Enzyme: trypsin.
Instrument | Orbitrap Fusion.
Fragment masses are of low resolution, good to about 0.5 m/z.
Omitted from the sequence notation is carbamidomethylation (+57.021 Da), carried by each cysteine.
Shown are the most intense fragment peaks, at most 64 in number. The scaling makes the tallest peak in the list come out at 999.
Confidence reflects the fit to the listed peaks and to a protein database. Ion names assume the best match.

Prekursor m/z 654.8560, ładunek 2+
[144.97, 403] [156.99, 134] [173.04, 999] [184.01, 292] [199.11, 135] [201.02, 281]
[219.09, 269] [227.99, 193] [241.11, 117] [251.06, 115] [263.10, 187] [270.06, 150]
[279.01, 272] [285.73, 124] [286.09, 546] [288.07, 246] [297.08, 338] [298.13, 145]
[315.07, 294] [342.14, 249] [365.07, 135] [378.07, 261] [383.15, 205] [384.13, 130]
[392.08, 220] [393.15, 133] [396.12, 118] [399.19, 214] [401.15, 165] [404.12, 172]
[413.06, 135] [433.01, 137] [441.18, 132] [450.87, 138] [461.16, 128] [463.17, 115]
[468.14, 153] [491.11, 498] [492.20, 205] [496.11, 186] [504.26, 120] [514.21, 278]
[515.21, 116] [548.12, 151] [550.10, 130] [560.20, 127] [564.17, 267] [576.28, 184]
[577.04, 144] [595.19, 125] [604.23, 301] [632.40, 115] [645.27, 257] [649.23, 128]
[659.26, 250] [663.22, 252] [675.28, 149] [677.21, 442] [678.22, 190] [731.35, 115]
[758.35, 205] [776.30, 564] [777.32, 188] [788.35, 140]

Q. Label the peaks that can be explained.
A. 144.97 -> a2, 173.04 -> b2, 201.02 -> y2-H2O, 219.09 -> y2, 286.09 -> b3, 288.07 -> y3-H2O, 399.19 -> b4, 496.11 -> b5-H2O, 514.21 -> b5, 632.40 -> y6, 659.26 -> b6-H2O, 677.21 -> b6, 678.22 -> b6 isotope, 758.35 -> b7-H2O, 776.30 -> b7

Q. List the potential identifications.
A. TALLDYVINSLS
How sure: 99%